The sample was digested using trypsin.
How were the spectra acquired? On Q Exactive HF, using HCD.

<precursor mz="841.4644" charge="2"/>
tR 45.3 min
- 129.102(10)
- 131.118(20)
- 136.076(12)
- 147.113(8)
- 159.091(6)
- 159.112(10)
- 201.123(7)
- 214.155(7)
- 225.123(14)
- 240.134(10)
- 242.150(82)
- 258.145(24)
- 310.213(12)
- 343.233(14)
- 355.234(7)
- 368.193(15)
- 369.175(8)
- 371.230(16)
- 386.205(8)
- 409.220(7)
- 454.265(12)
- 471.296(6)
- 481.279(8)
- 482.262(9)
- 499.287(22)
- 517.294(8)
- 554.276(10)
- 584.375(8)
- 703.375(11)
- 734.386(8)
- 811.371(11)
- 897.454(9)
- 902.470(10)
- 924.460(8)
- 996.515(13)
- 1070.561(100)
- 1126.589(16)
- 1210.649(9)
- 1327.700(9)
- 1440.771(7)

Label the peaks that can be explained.
147.113: y1 +K
517.294: y4 +QEL
703.375: y5 +W
902.470: y8 +GAA
1070.561: y10 +PA
1327.700: y13 +SGI
1440.771: y14 +I
242.150: b2 +LQ
355.234: b3 +I
499.287: b5 +SG
129.102: y1-H2O
371.230: y3-H2O
225.123: b2-NH3
481.279: b5-H2O
482.262: b5-NH3
214.155: a2
201.123: IS internal
240.134: ISG-H2O internal
258.145: ISG internal
368.193: PAGAA internal
386.205: QISG internal
159.091: W immonium

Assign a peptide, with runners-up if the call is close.
LQISGIPAGAAWQELK
Match probability: 0.99